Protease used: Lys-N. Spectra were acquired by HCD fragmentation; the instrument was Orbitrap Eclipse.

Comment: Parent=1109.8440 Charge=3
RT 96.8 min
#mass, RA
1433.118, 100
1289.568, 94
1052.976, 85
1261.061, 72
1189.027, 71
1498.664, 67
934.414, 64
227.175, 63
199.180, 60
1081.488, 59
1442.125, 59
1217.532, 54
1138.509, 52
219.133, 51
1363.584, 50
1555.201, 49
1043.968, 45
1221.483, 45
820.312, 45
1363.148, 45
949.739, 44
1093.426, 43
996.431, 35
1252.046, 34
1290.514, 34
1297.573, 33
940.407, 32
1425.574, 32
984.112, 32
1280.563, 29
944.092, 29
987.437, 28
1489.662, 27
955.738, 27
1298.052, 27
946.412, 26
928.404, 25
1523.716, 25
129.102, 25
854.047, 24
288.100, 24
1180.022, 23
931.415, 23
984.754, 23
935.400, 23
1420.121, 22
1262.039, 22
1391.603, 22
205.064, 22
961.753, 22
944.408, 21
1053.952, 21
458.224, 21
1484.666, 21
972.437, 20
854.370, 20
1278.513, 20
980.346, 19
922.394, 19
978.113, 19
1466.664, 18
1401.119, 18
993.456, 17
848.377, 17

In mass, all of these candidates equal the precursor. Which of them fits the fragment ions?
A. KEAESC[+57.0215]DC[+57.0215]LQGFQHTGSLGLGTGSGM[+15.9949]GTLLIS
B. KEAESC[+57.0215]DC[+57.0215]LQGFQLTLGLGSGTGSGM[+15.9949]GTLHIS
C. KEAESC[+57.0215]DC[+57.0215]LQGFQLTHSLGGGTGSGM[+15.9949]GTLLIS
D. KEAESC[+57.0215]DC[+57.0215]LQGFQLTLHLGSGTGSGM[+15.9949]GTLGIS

The answer is C.

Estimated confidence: 0.90
Also possible: KEAESC[+57.0215]DC[+57.0215]LQGFQLTHSLGGGTGSGM[+15.9949]GTLLLS (confidence 0.10)
Fragment assignments (best match): 1433.118 b28-H2O^2, 1289.568 b25^2, 1052.976 b18^2, 1261.061 b24^2, 1189.027 b22^2, 1498.664 b29^2, 227.175 int(LL), 199.180 int(LL-CO), 1081.488 b19^2, 1442.125 b28^2, 1217.532 b23^2, 1138.509 b21^2, 219.133 y2, 1555.201 b30^2, 1043.968 b18-H2O^2, 1221.483 b10, 820.312 b7, 1093.426 b9, 996.431 b17^2, 1252.046 b24-H2O^2, 1425.574 b12, 1280.563 b25-H2O^2, 987.437 b17-H2O^2, 1489.662 b29-H2O^2, 1180.022 b22-H2O^2, 1391.603 b27^2, 205.064 int(GM[+15.9949]), 944.408 b16-NH3^2, 458.224 b4, 1278.513 b11, 980.346 b8